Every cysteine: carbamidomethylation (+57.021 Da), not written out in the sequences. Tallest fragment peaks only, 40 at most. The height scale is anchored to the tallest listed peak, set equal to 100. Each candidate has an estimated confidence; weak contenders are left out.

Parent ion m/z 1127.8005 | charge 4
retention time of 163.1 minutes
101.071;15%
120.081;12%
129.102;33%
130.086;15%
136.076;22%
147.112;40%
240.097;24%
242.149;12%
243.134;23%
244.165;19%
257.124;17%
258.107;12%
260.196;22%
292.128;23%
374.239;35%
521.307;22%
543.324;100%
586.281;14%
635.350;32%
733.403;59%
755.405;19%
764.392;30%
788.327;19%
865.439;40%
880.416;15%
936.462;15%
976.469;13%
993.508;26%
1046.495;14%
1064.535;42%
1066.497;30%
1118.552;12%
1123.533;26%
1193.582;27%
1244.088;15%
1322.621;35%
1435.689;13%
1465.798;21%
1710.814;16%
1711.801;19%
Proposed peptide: YQGLQQQEAKPDGLVTDSSAELQSLEQQLEEAQTENFNIK as its M+1 isotope
Assignment confidence: 90%
PTMs: none
Chemical formula: C192H304N52O73
Backbone bonds with an ion: 14 of 39
Protein's organism: Homo sapiens
Order not fixed by the main ion series: Y1-Q2, G3-A9, K10-D17, S18-E21, L22-L29, A32-Q33
Ions assigned:
imm(Q) 101.071
imm(F) 120.081
y1-18 129.102
y1-17 130.086
imm(Y) 136.076
y1 147.112
int(QE-18) 240.097
int(LQ) 242.149
int(EL) 243.134
int(QQ) 257.124
int(QE) 258.107
y2 260.196
b2 292.128
y3 374.239
y4 521.307
y5 635.350
y6 764.392
y7 865.439
b17^2 936.462
y8-17 976.469
b9 1046.495
y9 1064.535
b21^2 1123.533
y10 1193.582
y11 1322.621

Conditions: Origin (species): Homo sapiens. Sample conditions: method: strong cation exchange fractionation; extract: strong cation exchange peptide fraction; fraction: SCX fraction 4. Digest: trypsin. Dissociation method: HCD.